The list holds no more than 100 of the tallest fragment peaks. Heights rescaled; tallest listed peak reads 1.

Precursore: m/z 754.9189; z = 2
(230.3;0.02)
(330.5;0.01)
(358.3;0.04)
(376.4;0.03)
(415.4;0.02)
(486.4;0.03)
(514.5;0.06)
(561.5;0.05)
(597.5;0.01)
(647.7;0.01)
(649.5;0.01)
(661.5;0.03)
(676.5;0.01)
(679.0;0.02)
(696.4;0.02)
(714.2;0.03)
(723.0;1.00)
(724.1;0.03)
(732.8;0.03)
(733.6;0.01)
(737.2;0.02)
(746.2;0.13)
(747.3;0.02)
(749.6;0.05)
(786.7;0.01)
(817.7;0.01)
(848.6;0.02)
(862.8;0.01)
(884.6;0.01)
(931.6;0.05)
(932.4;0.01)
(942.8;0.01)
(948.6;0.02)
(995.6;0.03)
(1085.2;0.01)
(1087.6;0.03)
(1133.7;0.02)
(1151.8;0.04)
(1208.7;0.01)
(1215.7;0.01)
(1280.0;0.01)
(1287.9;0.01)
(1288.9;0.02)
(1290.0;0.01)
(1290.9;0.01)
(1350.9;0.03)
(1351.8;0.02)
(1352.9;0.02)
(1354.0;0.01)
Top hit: (+229.16)-QGVM(+15.99)VGMGQK(+229.16)
Match probability: 99%
Chemical formula: C58[13C]8H115N15[15N]2O18S2
Theoretical neutral mass: 1507.8257 Da
Termini: one end was not made by the enzyme
Order not fixed by the main ion series: G2-V3, G6-M7, G8-Q9
Labelled peaks: [(358.3, "b1"), (376.4, "y1"), (514.5, "b3"), (561.5, "y3"), (661.5, "b4"), (746.2, "p-H2O 2+"), (749.6, "y5"), (931.6, "b7-NH3"), (948.6, "b7"), (995.6, "y7"), (1151.8, "y9")]

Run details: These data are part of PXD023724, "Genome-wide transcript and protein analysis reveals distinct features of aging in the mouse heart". The sample material stems from Mus musculus. Whole hearts lysed in SDS buffer, reduced/alkylated, methanol/chloroform precipitated, Lys-C/trypsin digested, TMT 10-plex labelled, basic reversed-phase fractionated into 24 fractions, LC-MS/MS on Orbitrap Fusion. Sample conditions: strain: Diversity Outbred; material: heart; mixed in run: 10 mice of ages 6, 12 and 18 months, both sexes. Proteins were proteolysed with trypsin. Spectra from Orbitrap Fusion, fragmentation method CID. Expect fragment mass errors of up to 0.5 m/z.